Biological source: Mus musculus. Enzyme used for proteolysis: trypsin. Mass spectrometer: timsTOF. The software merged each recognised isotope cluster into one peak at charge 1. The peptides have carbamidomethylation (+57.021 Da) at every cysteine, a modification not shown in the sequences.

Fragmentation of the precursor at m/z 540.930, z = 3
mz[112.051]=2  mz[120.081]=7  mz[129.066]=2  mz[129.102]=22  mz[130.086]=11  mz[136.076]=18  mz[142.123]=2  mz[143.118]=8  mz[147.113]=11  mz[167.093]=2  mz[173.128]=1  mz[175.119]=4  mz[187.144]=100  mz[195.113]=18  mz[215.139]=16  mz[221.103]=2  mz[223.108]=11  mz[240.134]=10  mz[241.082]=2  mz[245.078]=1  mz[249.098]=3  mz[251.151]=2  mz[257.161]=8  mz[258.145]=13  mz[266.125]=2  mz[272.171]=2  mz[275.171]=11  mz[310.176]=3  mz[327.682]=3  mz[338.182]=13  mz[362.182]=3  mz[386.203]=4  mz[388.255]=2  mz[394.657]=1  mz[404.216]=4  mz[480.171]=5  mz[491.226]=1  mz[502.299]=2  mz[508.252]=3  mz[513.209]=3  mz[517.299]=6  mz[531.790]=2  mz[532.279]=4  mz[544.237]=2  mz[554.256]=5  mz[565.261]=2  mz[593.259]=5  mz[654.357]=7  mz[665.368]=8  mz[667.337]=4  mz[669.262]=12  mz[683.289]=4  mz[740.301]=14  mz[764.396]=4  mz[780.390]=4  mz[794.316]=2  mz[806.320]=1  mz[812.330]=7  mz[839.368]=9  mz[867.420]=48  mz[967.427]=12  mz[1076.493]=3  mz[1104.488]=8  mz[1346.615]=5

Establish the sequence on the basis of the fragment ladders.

A precursor at m/z 540.930 with charge 3+ means a neutral mass of 1619.768 Da.

y ladder from the C-terminus, baseline water + proton = 19.018:
y1 147.113: +128.095 = K
y2 275.171: +128.058 = Q
y3 404.216: +129.045 = E
y4 517.299: +113.083 = L/I
y5 654.357: +137.058 = H
The last y ion falls 966.42 short of MH+, which corresponds to an unresolved gap

The b ladder begins at 1.007 (a proton) and is read from the N-terminus:
b? 241.082: +240.075 = an unresolved gap
b? 669.262: +428.180 = an unresolved gap
b? 740.301: +71.039 = A
b? 839.368: +99.067 = V
b? 967.427: +128.059 = Q
b? 1104.488: +137.061 = H
b? 1346.615: +242.127 = a gap, perhaps E + L/I, or K + N
From the last b ion to the whole peptide (MH+ - H2O): 256.15 = a gap, perhaps K + Q

The steps fix <gap 240.075><gap 428.180>AVQHLEQK, where a mass stands for residues that they leave open. Any L could be I.

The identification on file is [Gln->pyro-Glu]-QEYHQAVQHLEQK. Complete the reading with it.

Gap 240.075 -> [Gln->pyro-Glu]-QE (240.075)
Gap 428.180 -> YHQ (428.181)
Calculated mass 1619.769 Da; observed 1619.768 Da.

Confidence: very high
Fragment annotation:
- 147.113: y1
- 275.171: y2
- 404.216: y3
- 517.299: y4
- 654.357: y5
- 327.682: y5++
- 241.082: b2
- 669.262: b5
- 740.301: b6
- 839.368: b7
- 967.427: b8
- 1104.488: b9
- 1346.615: b11
- 129.102: y1-H2O
- 130.086: y1-NH3
- 257.161: y2-H2O
- 258.145: y2-NH3
- 386.203: y3-H2O
- 531.790: y9-H2O++
- 532.279: y9-NH3++
- 544.237: b9-NH3++
- 1076.493: a9
- 508.252: internal QHLE
- 136.076: Y immonium